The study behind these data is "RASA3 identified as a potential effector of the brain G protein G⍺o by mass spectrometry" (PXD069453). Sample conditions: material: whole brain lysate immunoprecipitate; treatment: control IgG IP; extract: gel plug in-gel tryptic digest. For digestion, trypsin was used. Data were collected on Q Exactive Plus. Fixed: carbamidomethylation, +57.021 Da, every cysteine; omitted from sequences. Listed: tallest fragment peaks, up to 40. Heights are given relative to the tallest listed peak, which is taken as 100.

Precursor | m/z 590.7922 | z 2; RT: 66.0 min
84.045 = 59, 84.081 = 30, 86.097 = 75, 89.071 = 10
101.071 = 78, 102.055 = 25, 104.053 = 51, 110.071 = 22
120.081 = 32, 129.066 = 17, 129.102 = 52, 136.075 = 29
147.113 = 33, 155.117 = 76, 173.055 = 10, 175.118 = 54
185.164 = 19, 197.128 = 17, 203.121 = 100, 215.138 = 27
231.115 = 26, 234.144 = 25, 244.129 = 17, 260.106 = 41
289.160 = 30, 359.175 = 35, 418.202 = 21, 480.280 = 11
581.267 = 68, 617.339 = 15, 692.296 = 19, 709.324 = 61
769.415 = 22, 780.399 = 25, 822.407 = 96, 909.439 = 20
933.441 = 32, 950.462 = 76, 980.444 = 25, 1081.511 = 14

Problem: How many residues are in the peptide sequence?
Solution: Length: 9 residues.

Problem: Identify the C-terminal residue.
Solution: Arginine (R).

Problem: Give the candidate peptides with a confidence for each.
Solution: VMQLQYENR
ID confidence: secure
Other candidates: none in contention

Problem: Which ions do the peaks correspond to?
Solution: 175.118 is y1 +R | 289.160 is y2 +N | 418.202 is y3 +E | 581.267 is y4 +Y | 709.324 is y5 +Q | 822.407 is y6 +L | 950.462 is y7 +Q | 1081.511 is y8 +M | 231.115 is b2 +VM | 359.175 is b3 +Q | 692.296 is y5-NH3 | 933.441 is y7-NH3 | 203.121 is a2 | 260.106 is int. MQ | 84.045 is imm(E-H2O) | 86.097 is imm(L/I) | 101.071 is imm(Q) | 102.055 is imm(E) | 104.053 is imm(M) | 136.075 is imm(Y)

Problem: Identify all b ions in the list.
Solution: b2 and b3.

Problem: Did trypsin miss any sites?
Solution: None were missed.

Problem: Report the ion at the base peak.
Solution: At m/z 203.121: a2, corresponding to the first 2 residues (VM), charge 1+, minus CO.

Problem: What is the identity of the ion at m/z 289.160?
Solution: mz=289.160; ion=y2; description=the last 2 residues (NR), charge 1+